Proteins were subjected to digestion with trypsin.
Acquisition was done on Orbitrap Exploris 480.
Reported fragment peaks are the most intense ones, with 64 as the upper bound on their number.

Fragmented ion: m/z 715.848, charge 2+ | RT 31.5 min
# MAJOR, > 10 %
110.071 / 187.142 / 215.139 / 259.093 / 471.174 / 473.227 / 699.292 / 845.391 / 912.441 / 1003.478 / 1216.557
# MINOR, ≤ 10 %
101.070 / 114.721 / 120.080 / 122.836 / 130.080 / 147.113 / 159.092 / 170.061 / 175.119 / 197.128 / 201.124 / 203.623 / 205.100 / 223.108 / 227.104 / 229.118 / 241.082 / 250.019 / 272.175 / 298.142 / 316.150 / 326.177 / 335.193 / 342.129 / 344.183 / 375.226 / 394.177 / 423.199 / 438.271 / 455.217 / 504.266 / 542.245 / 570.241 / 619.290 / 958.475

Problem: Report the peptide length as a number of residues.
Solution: 12 residues.

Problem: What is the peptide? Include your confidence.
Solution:
* TIEEIPEDEVEK	0.99

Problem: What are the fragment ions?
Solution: 147.113 is y1 | 375.226 is y3 | 504.266 is y4 | 619.290 is y5 | 845.391 is y7 | 423.199 is y7 2+ | 958.475 is y8 | 1216.557 is y10 | 215.139 is b2 | 344.183 is b3 | 473.227 is b4 | 197.128 is b2-H2O | 326.177 is b3-H2O | 455.217 is b4-H2O | 187.142 is a2 | 201.124 is int. EV-CO | 227.104 is int. PE | 229.118 is int. EV | 241.082 is int. EE-H2O | 259.093 is int. EE | 342.129 is int. PED | 471.174 is int. PEDE | 570.241 is int. PEDEV

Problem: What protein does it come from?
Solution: Dynamin-2A (DRP2A, Q9SE83), residues 624 to 635; number of other genes with the same peptide: 4.

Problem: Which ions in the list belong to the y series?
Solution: y1, y3, y4, y5, y7, y8 and y10.

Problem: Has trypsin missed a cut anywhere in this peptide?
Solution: No missed sites.